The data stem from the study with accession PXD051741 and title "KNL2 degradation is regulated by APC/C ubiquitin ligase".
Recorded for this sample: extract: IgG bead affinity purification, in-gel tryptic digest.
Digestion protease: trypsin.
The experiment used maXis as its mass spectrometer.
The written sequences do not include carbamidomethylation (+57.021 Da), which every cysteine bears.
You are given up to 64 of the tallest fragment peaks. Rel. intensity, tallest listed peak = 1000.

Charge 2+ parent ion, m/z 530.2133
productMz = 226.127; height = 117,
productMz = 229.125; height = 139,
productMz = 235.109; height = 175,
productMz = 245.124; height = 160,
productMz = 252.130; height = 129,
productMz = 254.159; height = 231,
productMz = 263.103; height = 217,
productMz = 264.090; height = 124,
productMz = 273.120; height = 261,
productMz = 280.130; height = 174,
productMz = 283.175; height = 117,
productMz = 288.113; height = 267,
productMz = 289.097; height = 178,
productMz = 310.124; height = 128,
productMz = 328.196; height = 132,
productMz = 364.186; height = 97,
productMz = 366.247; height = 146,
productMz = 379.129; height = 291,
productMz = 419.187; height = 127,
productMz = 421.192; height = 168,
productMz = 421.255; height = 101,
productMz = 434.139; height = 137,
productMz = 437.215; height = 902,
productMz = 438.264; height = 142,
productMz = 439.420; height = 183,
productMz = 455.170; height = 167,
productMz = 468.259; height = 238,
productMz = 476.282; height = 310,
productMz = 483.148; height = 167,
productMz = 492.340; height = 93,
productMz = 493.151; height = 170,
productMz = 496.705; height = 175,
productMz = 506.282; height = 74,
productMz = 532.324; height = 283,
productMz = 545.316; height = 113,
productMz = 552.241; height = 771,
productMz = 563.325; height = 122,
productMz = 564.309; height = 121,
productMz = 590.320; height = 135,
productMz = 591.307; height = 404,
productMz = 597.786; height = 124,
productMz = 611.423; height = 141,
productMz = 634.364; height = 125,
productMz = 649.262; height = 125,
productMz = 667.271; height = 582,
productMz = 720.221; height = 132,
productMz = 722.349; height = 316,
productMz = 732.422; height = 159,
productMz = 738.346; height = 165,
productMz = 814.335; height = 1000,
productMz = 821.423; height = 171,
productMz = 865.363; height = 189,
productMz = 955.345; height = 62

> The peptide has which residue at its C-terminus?
Arginine, i.e. R.

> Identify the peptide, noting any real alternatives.
* NMFDDFDR [99%]

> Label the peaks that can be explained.
437.215 y3+ | 552.241 y4+ | 667.271 y5+ | 814.335 y6+ | 273.120 y2-NH3+ | 649.262 y5-H2O+

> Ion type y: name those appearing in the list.
y3, y4, y5 and y6.